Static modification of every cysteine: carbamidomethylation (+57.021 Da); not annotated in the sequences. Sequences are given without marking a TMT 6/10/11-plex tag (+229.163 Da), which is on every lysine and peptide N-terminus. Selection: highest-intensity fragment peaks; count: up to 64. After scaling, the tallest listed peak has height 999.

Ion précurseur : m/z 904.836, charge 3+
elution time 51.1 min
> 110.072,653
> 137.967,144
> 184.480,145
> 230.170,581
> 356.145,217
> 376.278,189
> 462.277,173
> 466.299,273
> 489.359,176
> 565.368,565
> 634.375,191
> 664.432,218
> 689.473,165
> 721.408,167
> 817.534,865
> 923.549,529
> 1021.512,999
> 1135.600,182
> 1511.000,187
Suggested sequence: FSGISQGDLAGSPAVAAHGATVLK
Match confidence: probable, 90%
PTMs: only the fixed ones | Molecular formula: C115[13C]8H200N30[15N]2O36 | Calculated monoisotopic mass: 2711.5012 Da | Bonds covered: 7 of 23 | Protein: Myoglobin (mb, Q6VN46) | Order not shown by the fragments: F1-I4, Q6-D8, L9-H18, G19-A20, T21-V22
Peak identities:
110.07  H immonium
230.17  tag ion
376.28  y1+
489.36  y2+
634.38  b4+
689.47  y4+
721.41  b5+
817.53  y6+
1021.51  b8+

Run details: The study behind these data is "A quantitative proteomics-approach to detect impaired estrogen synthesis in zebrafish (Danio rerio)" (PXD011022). The sample was obtained from Danio rerio. Recorded for this sample: material: liver; time: 21 days exposure. The sample was digested using trypsin. The measurements were made on Q Exactive.